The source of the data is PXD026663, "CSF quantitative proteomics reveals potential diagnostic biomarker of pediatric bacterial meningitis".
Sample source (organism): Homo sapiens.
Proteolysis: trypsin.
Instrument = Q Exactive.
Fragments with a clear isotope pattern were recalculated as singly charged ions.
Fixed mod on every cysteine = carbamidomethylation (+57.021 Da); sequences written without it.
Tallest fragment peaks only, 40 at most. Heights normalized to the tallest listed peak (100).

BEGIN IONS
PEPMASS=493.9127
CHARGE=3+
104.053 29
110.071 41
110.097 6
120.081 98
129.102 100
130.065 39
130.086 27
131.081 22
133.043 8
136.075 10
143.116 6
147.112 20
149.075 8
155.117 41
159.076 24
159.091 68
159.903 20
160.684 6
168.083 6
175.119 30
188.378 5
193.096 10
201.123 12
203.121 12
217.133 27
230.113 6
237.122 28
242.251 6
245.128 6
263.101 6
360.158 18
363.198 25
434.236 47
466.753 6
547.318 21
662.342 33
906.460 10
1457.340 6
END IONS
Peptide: GTWTQPFDLASTR [0.99]
Mods: none | Monoisotopic mass: 1478.7154 Da | Precursor mass error: +0.6 ppm | Backbone bonds with an ion: 7 of 12 | From protein: Corticosteroid-binding globulin (SERPINA6, P08185) | Residues: 205-217 | Species: Homo sapiens | Measured neutral mass: 1478.716 Da | Residues the ladder does not order: G1-T2, W3-Q5, P6-F7, S11-T12
Ion assignments: y1 at 175.119; y3 at 363.198; y4 at 434.236; y5 at 547.318; y6 at 662.342; y8 at 906.460; b2 at 159.076; a2 at 131.081; int. PF-CO at 217.133; int. TQ at 230.113; int. PF at 245.128; int. FD at 263.101; int. PFD at 360.158; immonium F at 120.081; immonium W at 159.091